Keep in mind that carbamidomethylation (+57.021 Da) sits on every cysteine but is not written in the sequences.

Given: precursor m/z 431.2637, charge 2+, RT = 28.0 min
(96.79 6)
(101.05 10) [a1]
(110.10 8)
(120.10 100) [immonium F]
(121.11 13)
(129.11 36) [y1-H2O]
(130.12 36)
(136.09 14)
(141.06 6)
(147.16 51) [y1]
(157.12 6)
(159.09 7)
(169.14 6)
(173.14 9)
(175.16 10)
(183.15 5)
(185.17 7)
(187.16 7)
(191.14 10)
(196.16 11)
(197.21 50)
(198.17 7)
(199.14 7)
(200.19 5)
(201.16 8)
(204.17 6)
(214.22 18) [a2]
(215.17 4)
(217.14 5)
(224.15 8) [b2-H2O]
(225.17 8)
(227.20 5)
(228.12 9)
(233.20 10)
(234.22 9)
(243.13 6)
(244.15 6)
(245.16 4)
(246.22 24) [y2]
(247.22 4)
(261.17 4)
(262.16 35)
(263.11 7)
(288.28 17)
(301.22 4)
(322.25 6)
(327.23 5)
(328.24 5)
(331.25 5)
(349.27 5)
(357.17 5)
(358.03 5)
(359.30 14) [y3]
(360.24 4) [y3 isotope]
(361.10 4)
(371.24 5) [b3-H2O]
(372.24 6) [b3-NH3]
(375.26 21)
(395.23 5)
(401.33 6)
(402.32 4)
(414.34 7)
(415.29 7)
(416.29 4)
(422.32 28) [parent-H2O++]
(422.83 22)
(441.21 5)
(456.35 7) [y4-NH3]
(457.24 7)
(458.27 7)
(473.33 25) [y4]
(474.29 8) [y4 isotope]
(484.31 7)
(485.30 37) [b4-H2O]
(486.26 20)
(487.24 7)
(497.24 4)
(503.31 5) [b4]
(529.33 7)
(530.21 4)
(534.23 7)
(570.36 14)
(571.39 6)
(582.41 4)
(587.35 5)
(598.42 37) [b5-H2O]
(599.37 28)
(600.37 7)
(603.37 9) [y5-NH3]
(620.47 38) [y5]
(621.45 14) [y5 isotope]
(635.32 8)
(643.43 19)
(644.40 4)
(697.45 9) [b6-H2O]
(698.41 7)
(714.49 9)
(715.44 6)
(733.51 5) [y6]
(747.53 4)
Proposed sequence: QLFNLVK
Assignment confidence: 0.99
Elemental formula: C41H68N10O10 | Precursor error: +1.0 ppm | Intensity explained: 42% | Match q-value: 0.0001 | Species: Nitrosopumilus maritimus | Precursor neutral mass: 860.513 Da

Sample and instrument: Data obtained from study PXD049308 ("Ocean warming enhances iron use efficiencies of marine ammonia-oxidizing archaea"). Material from Nitrosopumilus maritimus SCM1 was analysed. Experimental condition: strain: SCM1; material: whole cells; medium: trace metal clean medium with 1 mM ammonia. Digest: trypsin. Instrument = Orbitrap Fusion. Fragments were measured at unit resolution, so match them within 0.5 m/z.